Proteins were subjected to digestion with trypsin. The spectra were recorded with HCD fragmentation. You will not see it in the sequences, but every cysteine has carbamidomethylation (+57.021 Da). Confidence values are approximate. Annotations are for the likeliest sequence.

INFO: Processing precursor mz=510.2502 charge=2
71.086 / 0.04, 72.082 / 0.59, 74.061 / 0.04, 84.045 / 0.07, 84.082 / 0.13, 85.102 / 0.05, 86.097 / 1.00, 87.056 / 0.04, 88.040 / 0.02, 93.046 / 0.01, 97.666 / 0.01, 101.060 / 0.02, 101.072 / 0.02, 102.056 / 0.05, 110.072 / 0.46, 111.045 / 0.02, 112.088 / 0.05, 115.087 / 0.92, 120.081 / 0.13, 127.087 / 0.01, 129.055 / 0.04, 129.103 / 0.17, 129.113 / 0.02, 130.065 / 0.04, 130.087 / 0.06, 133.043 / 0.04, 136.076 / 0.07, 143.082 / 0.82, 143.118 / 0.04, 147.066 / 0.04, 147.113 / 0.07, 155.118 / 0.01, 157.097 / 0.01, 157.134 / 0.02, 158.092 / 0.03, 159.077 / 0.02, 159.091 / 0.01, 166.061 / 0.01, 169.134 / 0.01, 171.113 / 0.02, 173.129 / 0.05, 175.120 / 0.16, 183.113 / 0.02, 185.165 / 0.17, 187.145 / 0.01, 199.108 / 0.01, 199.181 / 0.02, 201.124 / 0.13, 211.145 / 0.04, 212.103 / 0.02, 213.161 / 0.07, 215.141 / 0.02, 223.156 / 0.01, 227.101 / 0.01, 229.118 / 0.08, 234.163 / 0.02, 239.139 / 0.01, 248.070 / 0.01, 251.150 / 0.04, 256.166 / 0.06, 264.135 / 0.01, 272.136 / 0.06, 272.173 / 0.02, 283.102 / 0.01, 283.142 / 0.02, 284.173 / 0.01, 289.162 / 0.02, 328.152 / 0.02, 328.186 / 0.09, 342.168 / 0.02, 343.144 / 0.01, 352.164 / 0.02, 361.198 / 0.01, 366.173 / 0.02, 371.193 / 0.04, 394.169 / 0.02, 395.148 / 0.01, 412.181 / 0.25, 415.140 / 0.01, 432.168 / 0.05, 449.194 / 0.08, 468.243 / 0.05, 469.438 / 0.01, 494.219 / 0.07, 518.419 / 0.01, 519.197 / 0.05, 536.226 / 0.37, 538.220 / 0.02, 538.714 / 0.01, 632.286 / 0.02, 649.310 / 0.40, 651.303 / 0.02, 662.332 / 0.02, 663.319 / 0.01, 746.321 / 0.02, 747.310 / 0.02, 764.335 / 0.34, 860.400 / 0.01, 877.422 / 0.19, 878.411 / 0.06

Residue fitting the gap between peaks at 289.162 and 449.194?
Peak-to-peak difference 160.032; matches cysteine (C) with carbamidomethylation, residue mass 160.031.

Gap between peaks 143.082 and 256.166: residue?
gap=113.084; residue=leucine or isoleucine (L/I); residue mass=113.084

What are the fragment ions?
* 72.08 = imm. V
* 86.10 = imm. L/I
* 87.06 = imm. N
* 88.04 = imm. D
* 112.09 = imm. R-NH3
* 115.09 = a1
* 129.11 = imm. R
* 133.04 = imm. C(cam)
* 143.08 = b1
* 158.09 = y1-NH3
* 173.13 = int(LS-CO)
* 175.12 = y1
* 183.11 = int(LS-H2O)
* 201.12 = int(LS)
* 229.12 = int(LD)
* 248.07 = int(SC)
* 256.17 = b2
* 272.14 = y2-NH3
* 289.16 = y2
* 371.19 = b3
* 432.17 = y3-NH3
* 449.19 = y3
* 519.20 = y4-NH3
* 536.23 = y4
* 632.29 = y5-NH3
* 649.31 = y5
* 746.32 = y6-H2O
* 747.31 = y6-NH3
* 764.34 = y6
* 860.40 = y7-NH3
* 877.42 = y7

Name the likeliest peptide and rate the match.
[Carbamyl]-VLDLSCNR (confidence 0.99)

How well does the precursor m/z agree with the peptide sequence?
The mass error is -0.7 ppm, as the calculated m/z is 510.2506.

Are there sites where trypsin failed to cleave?
None were missed.

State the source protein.
Monocyte differentiation antigen CD14 (CD14, P08571), residues 301 to 308.